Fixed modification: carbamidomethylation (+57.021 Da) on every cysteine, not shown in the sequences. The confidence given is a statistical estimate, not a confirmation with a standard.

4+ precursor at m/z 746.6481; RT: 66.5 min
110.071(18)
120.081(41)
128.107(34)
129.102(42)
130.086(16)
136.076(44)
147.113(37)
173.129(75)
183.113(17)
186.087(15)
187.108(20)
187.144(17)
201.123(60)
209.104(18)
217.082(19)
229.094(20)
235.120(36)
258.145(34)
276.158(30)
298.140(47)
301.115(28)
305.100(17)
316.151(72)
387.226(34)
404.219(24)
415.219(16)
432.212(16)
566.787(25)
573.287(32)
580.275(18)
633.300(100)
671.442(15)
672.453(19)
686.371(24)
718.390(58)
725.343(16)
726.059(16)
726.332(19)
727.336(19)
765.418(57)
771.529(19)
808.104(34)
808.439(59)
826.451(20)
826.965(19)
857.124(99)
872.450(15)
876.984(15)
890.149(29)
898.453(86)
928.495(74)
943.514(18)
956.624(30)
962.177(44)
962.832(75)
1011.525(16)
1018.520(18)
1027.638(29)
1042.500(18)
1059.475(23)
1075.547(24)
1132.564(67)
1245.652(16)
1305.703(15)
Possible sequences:
1) VTDVFQGSMRIFTKKLPHPDLPAEEK: 0.99
PTMs: none
Chemical formula: C135H215N35O39S
Calculated monoisotopic mass: 2982.5637 Da
Precursor error: -0.1 ppm
Bonds covered: 13 of 25
Source protein: Ubiquitin carboxyl-terminal hydrolase 39 (USP39, Q53GS9)
Residues: 345-370
Species: Homo sapiens
Peak annotations: immonium H (110.071), immonium F (120.081), y1-H2O (129.102), y1-NH3 (130.086), y1 (147.113), a2 (173.129), b2-H2O (183.113), internal-QG (186.087), b2 (201.123), internal-TD (217.082), internal-PH (235.120), y2-H2O (258.145), y2 (276.158), b3-H2O (298.140), b3 (316.151), a4 (387.226), b4 (415.219), y10^2 (566.787), y5 (573.287), y6 (686.371), y20^3 (765.418), y21^3 (808.104), y21^3 13C (808.439), y22^3 (857.124), y23^3 (890.149), y8 (898.453), y24^3 (928.495), y25^3 (962.177), y10 (1132.564), y11 (1245.652)

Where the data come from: The sample analysed here came from Homo sapiens. MS/MS fragmentation: HCD.